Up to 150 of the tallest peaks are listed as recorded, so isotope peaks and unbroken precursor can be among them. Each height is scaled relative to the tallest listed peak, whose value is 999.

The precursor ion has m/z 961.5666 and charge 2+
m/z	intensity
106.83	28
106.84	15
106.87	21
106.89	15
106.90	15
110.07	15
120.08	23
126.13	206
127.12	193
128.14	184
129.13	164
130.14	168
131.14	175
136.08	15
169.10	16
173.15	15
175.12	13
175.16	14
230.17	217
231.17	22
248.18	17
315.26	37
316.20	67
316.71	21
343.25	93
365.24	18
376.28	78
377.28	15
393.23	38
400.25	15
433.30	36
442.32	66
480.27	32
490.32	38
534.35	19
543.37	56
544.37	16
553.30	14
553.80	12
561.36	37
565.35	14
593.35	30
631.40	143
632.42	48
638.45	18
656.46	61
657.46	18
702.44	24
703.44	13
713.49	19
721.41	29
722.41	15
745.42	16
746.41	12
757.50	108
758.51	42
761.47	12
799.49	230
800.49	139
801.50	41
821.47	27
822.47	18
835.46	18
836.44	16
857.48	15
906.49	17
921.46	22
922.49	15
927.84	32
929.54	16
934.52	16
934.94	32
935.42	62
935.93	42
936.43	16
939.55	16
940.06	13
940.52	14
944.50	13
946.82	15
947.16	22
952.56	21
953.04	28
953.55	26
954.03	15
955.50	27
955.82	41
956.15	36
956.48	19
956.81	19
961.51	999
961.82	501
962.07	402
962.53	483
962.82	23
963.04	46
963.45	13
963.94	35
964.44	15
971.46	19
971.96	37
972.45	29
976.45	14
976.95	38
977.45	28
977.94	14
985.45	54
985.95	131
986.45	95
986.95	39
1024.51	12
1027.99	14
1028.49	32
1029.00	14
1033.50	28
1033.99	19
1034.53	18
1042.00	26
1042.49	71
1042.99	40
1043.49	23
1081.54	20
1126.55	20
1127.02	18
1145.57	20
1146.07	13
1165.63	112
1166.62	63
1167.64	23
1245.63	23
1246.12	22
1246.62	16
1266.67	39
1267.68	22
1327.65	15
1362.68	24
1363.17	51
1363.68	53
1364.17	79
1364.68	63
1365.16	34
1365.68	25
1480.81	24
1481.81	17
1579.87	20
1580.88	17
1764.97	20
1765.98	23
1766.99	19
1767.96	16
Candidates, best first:
1. [+229.1629]-IVTLTPFC[+57.0215]TVANK[+229.1629] 99%
Modified residues: a TMT 6/10/11-plex tag on the N-terminus, carbamidomethylation on C8 and a TMT 6/10/11-plex tag on K13
Chemical formula: C82[13C]8H150N18[15N]2O23S
Mass error: +3.8 ppm
Matched intensity: 30%
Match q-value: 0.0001
Protein match: Vacuolar protein sorting 13 homolog C (Vps13c, A0A8I5ZMR7)
Residues: 2837-2849
Peak identities:
imm(F): 120.08
tag reporter: 126.13
tag reporter: 127.12
tag reporter: 128.14
tag reporter: 129.13
tag reporter: 130.14
tag reporter: 131.14
intact tag: 230.17
intact tag iso1: 231.17
a1: 315.26
b1: 343.25
y1: 376.28
y1 iso1: 377.28
b2: 442.32
y2: 490.32
b3: 543.37
b3 iso1: 544.37
y3: 561.36
b4-18: 638.45
b4: 656.46
b4 iso1: 657.46
b5: 757.50
b5 iso1: 758.51
y5: 761.47
precursor-18^2: 952.56
precursor-17^2: 953.04
precursor-17^2 iso1: 953.55
y8: 1165.63
y8 iso1: 1166.62
y8 iso2: 1167.64
y9: 1266.67
y9 iso1: 1267.68
y11: 1480.81
y11 iso1: 1481.81
y12: 1579.87
y12 iso1: 1580.88

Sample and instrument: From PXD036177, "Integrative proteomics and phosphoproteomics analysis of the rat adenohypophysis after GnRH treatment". The sample was prepared from Rattus norvegicus. Experimental condition: material: adenohypophysis; multiplexed conditions: negative control and GnRH (gonadorelin) treated. enzyme=trypsin. For these measurements the instrument was Q Exactive HF and fragmentation was done by HCD.